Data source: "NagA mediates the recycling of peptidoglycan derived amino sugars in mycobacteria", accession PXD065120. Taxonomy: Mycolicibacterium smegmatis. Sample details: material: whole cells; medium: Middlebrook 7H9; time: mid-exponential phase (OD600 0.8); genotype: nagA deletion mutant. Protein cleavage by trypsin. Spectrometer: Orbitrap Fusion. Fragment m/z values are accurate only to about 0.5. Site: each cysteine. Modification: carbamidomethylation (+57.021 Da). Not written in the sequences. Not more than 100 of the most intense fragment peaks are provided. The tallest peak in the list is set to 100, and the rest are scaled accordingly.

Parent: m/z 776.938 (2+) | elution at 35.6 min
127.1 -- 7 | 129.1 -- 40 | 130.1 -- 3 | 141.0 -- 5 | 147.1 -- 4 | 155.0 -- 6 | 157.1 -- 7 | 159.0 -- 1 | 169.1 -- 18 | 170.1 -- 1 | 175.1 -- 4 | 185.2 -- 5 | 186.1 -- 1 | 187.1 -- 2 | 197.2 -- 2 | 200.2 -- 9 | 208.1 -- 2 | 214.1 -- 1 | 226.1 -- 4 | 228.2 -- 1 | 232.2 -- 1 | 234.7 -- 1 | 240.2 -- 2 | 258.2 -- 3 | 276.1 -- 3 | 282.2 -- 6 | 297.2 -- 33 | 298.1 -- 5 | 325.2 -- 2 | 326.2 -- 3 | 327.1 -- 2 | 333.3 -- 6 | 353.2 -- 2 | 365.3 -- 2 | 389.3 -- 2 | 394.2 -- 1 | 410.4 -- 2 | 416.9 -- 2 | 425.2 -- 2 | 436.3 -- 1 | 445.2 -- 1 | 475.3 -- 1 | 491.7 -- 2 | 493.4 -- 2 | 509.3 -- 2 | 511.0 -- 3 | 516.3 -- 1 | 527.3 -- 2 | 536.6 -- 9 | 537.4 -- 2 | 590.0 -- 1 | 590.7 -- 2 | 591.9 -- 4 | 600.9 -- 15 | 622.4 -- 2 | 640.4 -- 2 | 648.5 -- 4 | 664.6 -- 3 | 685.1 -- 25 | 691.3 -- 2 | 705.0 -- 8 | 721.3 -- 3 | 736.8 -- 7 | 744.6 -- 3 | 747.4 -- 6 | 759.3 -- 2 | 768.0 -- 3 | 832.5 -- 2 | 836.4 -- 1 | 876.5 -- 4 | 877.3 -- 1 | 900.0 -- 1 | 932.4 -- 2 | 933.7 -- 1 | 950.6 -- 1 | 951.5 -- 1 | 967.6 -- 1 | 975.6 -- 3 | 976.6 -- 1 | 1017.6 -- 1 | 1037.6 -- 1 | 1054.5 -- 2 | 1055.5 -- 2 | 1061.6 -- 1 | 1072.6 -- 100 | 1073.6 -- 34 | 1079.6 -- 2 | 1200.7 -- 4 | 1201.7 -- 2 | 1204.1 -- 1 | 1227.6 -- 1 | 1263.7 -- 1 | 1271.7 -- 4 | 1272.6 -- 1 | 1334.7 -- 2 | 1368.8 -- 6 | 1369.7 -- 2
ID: ALPAKPVEVSVEGTR, 99%
Modifications: none
Explained intensity: 50%
Backbone bonds with an ion: 10 of 14
Protein match: Beta sliding clamp (dnaN, A0QND6)
Taxon: Mycolicibacterium smegmatis
Measured neutral mass: 1551.861 Da
Order not shown by the fragments: A1-L2, P6-V7, S10-E12
Fragment ions:
175.1	y1
185.2	b2
258.2	y2-H2O
276.1	y2
282.2	b3
325.2	a4
333.3	y3
353.2	b4
536.6	y10++
591.9	y11-H2O++
600.9	y11++
648.5	y6
685.1	y13++
747.4	y7
768.0	parent-H2O++
876.5	y8
877.3	y8 isotope
1072.6	y10
1073.6	y10 isotope
1200.7	y11
1201.7	y11 isotope
1271.7	y12
1272.6	y12 isotope
1368.8	y13
1369.7	y13 isotope